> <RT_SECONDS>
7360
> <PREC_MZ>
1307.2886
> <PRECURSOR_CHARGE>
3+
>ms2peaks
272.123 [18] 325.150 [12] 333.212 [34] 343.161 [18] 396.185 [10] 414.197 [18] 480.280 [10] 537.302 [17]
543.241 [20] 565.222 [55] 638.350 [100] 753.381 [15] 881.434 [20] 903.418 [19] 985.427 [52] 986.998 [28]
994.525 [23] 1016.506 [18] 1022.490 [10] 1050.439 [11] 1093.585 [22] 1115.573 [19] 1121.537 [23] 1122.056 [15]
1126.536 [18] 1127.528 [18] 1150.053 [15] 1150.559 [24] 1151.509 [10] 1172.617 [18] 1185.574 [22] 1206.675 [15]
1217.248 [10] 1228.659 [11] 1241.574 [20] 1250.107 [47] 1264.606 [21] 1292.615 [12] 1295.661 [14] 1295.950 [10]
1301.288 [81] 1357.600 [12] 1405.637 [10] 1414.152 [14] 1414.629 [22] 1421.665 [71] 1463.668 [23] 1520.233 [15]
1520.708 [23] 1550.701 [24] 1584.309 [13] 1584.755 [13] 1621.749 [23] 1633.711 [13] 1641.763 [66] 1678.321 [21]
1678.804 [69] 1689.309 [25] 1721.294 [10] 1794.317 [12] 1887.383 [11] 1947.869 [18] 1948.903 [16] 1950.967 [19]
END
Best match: EAAAAEPPRENGLDEAGPGDETTGQEVIVIQDTGFSVK plus a sodium ion in place of a proton (+21.982 Da), site not determined
ID confidence: very likely, 90%
Protein: Clustered mitochondria protein homolog (CLUH, O75153); Location: 14-51; Measured neutral mass: 3918.844 Da
Fragment annotation:
272.123: b3
325.150: b4-H2O
333.212: y3
343.161: b4
396.185: b5-H2O
414.197: b5
480.280: y4
537.302: y5
543.241: b6
638.350: y6
753.381: y7
881.434: y8
985.427: b20²⁺
994.525: y9
1022.490: b10
1093.585: y10
1121.537: y21²⁺
1150.053: y22²⁺
1150.559: y22²⁺ isotope
1185.574: y23²⁺
1206.675: y11
1241.574: y24-NH3²⁺
1250.107: y24²⁺
1301.288: precursor-H2O³⁺
1357.600: b27²⁺
1405.637: b28-NH3²⁺
1414.152: b28²⁺
1421.665: b14
1463.668: b29²⁺
1550.701: b15
1621.749: b16
1641.763: b32²⁺
1689.309: y32²⁺
1794.317: b35²⁺
1887.383: b37²⁺

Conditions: The study's record names Homo sapiens and Mus musculus. Digestion was done with trypsin. Acquisition instrument: Q Exactive.